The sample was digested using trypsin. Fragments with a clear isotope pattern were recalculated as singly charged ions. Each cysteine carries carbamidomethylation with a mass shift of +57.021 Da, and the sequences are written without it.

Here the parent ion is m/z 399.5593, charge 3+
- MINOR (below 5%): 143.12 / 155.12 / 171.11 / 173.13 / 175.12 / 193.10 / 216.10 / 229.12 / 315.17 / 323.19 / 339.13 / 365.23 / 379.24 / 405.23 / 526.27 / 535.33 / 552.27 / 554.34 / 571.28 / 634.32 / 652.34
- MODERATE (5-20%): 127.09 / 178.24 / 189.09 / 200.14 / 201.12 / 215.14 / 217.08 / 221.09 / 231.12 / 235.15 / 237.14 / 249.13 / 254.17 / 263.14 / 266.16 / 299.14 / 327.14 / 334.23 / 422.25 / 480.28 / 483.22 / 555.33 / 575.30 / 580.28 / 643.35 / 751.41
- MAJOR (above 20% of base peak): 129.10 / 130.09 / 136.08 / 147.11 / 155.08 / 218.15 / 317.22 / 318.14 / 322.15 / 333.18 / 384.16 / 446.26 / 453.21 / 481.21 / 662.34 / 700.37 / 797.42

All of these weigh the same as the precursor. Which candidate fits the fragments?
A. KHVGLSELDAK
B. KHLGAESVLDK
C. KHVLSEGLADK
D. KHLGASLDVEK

Final answer: A, KHVGLSELDAK.

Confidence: 0.99
Explained peaks:
129.10	y1-H2O
130.09	y1-NH3
147.11	y1
200.14	y2-H2O
201.12	y2-NH3
218.15	y2
249.13	b2-NH3
266.16	b2
315.17	y3-H2O
333.18	y3
365.23	b3
405.23	b4-NH3
422.25	b4
446.26	y4
535.33	b5
575.30	y5
662.34	y6
751.41	b7